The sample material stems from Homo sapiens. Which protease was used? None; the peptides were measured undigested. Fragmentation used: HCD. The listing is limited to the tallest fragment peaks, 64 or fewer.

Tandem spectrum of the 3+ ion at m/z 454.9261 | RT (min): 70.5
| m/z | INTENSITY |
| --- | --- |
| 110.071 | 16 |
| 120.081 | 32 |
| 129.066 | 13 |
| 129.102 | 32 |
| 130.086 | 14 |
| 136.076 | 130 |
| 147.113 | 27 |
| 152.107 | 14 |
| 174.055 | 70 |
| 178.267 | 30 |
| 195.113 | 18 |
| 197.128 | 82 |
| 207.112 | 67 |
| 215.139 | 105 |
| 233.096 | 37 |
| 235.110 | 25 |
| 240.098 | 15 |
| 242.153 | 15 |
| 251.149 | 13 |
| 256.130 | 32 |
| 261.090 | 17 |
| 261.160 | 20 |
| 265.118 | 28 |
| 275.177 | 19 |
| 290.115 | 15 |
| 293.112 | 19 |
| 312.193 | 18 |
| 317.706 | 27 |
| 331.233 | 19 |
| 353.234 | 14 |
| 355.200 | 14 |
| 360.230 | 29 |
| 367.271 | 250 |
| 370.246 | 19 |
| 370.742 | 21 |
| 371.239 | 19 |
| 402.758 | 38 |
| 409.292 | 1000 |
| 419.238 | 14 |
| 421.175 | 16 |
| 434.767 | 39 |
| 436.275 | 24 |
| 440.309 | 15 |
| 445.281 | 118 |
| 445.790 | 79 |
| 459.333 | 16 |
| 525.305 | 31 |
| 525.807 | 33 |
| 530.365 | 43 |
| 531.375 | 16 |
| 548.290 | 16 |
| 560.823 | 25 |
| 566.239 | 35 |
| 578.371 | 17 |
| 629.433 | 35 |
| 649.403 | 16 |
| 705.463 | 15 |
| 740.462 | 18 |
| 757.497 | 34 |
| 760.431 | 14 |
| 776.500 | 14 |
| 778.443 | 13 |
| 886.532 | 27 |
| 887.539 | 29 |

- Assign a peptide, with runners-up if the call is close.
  {"ELAYEQVAKALK": 0.99}

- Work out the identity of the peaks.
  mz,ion
129.102,y1-H2O
130.086,y1-NH3
136.076,imm(Y)
147.113,y1
215.139,a2
331.233,y3
370.742,y7-NH3²⁺
434.767,y8-H2O²⁺
459.333,y4
525.305,y9²⁺
525.807,y9²⁺ 13C
530.365,y5
560.823,y10²⁺
629.433,y6
740.462,y7-NH3
757.497,y7
886.532,y8
887.539,y8 13C